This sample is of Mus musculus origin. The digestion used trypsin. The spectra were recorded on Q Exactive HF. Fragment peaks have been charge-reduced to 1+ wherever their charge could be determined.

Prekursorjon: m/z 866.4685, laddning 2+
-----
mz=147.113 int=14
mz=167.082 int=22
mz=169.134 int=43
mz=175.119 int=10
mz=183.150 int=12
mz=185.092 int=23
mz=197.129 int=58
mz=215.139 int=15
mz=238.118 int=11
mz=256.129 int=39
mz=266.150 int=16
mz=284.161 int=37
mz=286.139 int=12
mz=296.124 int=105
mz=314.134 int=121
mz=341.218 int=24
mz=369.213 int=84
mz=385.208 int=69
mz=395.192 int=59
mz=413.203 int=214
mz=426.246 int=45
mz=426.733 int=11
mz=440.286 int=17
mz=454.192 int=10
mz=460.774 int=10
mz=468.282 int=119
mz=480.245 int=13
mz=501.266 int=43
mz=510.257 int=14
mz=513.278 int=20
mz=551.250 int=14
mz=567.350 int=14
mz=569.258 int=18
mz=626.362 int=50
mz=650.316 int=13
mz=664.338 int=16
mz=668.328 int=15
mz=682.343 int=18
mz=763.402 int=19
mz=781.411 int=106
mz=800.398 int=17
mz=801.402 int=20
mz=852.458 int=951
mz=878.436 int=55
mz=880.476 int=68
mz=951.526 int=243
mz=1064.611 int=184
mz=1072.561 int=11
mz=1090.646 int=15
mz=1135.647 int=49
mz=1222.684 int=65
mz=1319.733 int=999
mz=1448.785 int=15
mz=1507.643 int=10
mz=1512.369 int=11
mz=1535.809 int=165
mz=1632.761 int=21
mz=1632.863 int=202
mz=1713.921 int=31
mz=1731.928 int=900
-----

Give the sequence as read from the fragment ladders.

The uncharged mass of the precursor at m/z 866.4685 (2+) is 1730.922 Da.

For the y series, read from the C-terminus and start from water plus a proton (19.018):
y1 175.119: +156.101 = R
y? 426.246: +251.127 = a gap that this step does not resolve
y? 513.278: +87.032 = S
y? 626.362: +113.084 = L/I
y? 852.458: +226.096 = tentatively E + P, order unknown
y? 951.526: +99.068 = V
y? 1064.611: +113.085 = L/I
y? 1135.647: +71.036 = A
y? 1222.684: +87.037 = S
y? 1319.733: +97.049 = P
y? 1448.785: +129.052 = E
y? 1535.809: +87.024 = S
y? 1632.863: +97.054 = P
From the last y ion up to MH+: 99.07 = V

We read the b series from the N-terminus, starting from a proton (1.007):
b2 197.129: +196.122 = tentatively P + V, order unknown
b3 284.161: +87.032 = S
b4 413.203: +129.042 = E
b5 510.257: +97.054 = P
b7 668.328: +158.071 = tentatively A + S, or G + T, order unknown
b8 781.411: +113.083 = L/I
b9 880.476: +99.065 = V

Result: VPSEPSALV[226.096]LS[251.127]R, incomplete where a mass is shown. Read L as L or I.

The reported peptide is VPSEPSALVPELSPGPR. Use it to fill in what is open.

PE accounts for the 226.096 gap (calc. 226.095).
PGP accounts for the 251.127 gap (calc. 251.127).
Total: 1730.920 Da calculated, 1730.922 Da from the precursor.

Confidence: very high
Assignments: 167.082: internal PS-H2O, 169.134: a2, 175.119: y1, 185.092: internal PS, 197.129: b2, 238.118: internal PSA-H2O, 256.129: internal PSA, 266.150: b3-H2O, 284.161: b3, 296.124: internal PSE-H2O, 314.134: internal PSE, 369.213: internal PSAL, 385.208: a4, 395.192: b4-H2O, 413.203: b4, 426.246: y4, 426.733: y8++, 468.282: internal PSALV, 510.257: b5, 513.278: y5, 569.258: internal PSEPSA, 626.362: y6, 650.316: b7-H2O, 668.328: b7, 763.402: b8-H2O, 781.411: b8, 852.458: y8, 880.476: b9, 951.526: y9, 1064.611: y10, 1135.647: y11, 1222.684: y12, 1319.733: y13, 1448.785: y14, 1535.809: y15, 1632.863: y16, 1731.928: precursor